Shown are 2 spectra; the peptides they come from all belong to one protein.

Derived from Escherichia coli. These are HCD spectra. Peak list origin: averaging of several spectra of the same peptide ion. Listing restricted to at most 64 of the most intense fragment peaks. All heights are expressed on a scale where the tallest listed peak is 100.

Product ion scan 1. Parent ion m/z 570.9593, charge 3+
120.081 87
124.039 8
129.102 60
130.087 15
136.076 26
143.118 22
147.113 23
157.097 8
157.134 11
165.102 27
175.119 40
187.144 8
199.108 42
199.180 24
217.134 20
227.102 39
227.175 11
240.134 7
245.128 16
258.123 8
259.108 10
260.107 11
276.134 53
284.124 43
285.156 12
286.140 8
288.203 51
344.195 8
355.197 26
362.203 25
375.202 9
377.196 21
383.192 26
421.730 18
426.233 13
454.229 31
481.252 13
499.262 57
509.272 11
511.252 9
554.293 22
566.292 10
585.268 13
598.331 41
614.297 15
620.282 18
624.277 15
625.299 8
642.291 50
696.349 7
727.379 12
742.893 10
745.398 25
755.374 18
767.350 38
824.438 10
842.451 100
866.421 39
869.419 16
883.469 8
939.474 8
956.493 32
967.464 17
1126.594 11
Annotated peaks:
imm. F: 120.081
y1-H2O: 129.102
y1-NH3: 130.087
y1: 147.113
int(GV): 157.097
a2: 199.108
int(PF-CO): 217.134
b2: 227.102
int(PF): 245.128
int(AMG): 260.107
b3: 284.124
int(GIN): 285.156
int(EGV): 286.140
y4-H2O: 344.195
a4: 355.197
y4: 362.203
b4: 383.192
y8++: 421.730
a5: 426.233
b5: 454.229
y5-H2O: 481.252
y5: 499.262
b6: 585.268
y6: 598.331
a7: 614.297
b7-H2O: 624.277
b7: 642.291
a8: 727.379
y15++: 742.893
y7: 745.398
b8: 755.374
y8-H2O: 824.438
y8: 842.451
b9: 869.419
y9-NH3: 939.474
y9: 956.493
y11: 1126.594
Proposed sequence: PEGVAMGINPFVHGSAK
Certainty: confident
Other candidates: none

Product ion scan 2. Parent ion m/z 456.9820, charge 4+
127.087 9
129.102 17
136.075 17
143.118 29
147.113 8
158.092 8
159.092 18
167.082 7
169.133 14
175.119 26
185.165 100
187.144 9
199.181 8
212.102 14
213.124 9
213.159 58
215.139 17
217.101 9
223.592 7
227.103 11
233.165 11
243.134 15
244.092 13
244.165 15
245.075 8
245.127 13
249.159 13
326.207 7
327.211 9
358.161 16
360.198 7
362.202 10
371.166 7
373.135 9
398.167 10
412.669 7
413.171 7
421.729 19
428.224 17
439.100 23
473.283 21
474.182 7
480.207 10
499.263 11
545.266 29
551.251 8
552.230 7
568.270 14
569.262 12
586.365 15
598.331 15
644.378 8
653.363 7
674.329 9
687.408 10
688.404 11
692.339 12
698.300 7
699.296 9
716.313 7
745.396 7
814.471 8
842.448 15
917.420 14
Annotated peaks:
y1-H2O: 129.102
y1: 147.113
b2: 212.102
y4: 362.202
b4: 398.167
y8++: 421.729
b5-NH3: 480.207
y5: 499.263
b6-NH3: 551.251
b6: 568.270
y6: 598.331
y7: 745.396
y8: 842.448
Proposed sequence: NPEGVAMGINPFVHGSAK
Certainty: confident
Other candidates: none

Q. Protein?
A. Sulfate adenylyltransferase subunit 2 (cysD, P21156).

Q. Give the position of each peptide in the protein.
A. NPEGVAMGINPFVHGSAK (92-109), PEGVAMGINPFVHGSAK (93-109).

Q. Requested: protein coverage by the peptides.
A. 18 of 302 residues; coverage 6%.